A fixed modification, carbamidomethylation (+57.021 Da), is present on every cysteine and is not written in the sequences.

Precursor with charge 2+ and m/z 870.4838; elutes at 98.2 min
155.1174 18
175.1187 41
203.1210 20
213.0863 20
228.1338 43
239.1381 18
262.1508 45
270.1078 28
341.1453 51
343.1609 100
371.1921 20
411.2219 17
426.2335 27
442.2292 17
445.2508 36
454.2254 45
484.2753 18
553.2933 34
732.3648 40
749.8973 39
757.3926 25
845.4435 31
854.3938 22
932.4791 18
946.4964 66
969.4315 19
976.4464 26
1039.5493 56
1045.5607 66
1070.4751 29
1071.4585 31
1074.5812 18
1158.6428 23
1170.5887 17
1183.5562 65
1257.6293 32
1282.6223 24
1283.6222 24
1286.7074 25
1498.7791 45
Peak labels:
175.12: y1
445.25: y5
732.36: y8
845.44: y9
946.50: y10
1045.56: y11
1158.64: y12
1286.71: y14
1498.78: y16
749.90: y16 2+
270.11: int. PDG
341.15: int. PDGA
454.23: int. PDGAL
553.29: int. PDGALV
Matches:
1) KLPDGALVTLTADAAAGR: 0.99
Chemical formula: C75H130N22O25
Matched intensity: 42%
Bonds covered: 9 of 17
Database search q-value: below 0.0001
Stretches of unproven order: K1-L2, P3-D4, G5-A6, T11-D13, A14-G17

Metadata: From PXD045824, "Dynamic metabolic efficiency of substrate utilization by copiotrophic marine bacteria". Species listed for the study: Alteromonas macleodii and Ruegeria pomeroyi DSS-3. Recorded for this sample: strain: DSS-3; material: cells; medium: acetate. Protein cleavage by trypsin. Acquisition instrument: Orbitrap Fusion.